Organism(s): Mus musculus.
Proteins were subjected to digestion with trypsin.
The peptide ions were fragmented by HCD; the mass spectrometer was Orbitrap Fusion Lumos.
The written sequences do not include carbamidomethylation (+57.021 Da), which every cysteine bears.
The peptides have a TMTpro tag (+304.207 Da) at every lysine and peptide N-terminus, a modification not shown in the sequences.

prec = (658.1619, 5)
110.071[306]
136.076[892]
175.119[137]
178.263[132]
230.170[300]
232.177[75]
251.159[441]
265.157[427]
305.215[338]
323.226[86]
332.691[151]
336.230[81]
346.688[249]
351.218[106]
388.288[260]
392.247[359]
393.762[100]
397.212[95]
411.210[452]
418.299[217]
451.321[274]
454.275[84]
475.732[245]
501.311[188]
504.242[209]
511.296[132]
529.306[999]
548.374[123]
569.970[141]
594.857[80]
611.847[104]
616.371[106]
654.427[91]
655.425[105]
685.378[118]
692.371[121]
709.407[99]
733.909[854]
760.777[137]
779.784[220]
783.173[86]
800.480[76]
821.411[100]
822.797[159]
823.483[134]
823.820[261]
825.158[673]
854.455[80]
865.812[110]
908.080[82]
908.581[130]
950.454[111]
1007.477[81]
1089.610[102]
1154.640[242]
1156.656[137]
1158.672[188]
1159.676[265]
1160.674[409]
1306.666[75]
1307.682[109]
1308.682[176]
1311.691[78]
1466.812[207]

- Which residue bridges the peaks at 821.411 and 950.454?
  The distance between the peaks is 129.043, which fits the residue mass of glutamate (E), 129.043.

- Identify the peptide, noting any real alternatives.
  1. SHYEEGPGKNLPFSVENKWR (confident, 99%)

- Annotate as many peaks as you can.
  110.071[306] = imm H
136.076[892] = imm Y
175.119[137] = y1
178.263[132] = n/a
230.170[300] = n/a
232.177[75] = n/a
251.159[441] = n/a
265.157[427] = b2²⁺
305.215[338] = whole tag
323.226[86] = n/a
332.691[151] = n/a
336.230[81] = n/a
346.688[249] = b3²⁺
351.218[106] = n/a
388.288[260] = n/a
392.247[359] = b1
393.762[100] = n/a
397.212[95] = n/a
411.210[452] = b4²⁺
418.299[217] = n/a
451.321[274] = n/a
454.275[84] = y4²⁺
475.732[245] = b5²⁺
501.311[188] = a2
504.242[209] = b6²⁺
511.296[132] = b2-H2O
529.306[999] = b2
548.374[123] = n/a
569.970[141] = b10³⁺
594.857[80] = n/a
611.847[104] = y7²⁺
616.371[106] = n/a
654.427[91] = n/a
655.425[105] = n/a
685.378[118] = y8²⁺
692.371[121] = b3
709.407[99] = n/a
733.909[854] = y9²⁺
760.777[137] = y14³⁺
779.784[220] = y15³⁺
783.173[86] = n/a
800.480[76] = n/a
821.411[100] = b4
822.797[159] = y16³⁺
823.483[134] = n/a
823.820[261] = n/a
825.158[673] = n/a
854.455[80] = b10²⁺
865.812[110] = y17³⁺
908.080[82] = n/a
908.581[130] = n/a
950.454[111] = b5
1007.477[81] = b6
1089.610[102] = n/a
1154.640[242] = n/a
1156.656[137] = n/a
1158.672[188] = n/a
1159.676[265] = n/a
1160.674[409] = n/a
1306.666[75] = n/a
1307.682[109] = n/a
1308.682[176] = n/a
1311.691[78] = n/a
1466.812[207] = y9

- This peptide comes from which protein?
  Cytochrome c oxidase subunit 7C, mitochondrial (Cox7c, P17665), residues 17 to 36.

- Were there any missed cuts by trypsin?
  No cut occurred after K9 and K18, so the count is 2.

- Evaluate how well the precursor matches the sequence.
  Calculation gives m/z 658.1616, hence an error of +0.5 ppm.

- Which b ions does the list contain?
  b1, b2, b3, b4, b5, b6 and b10.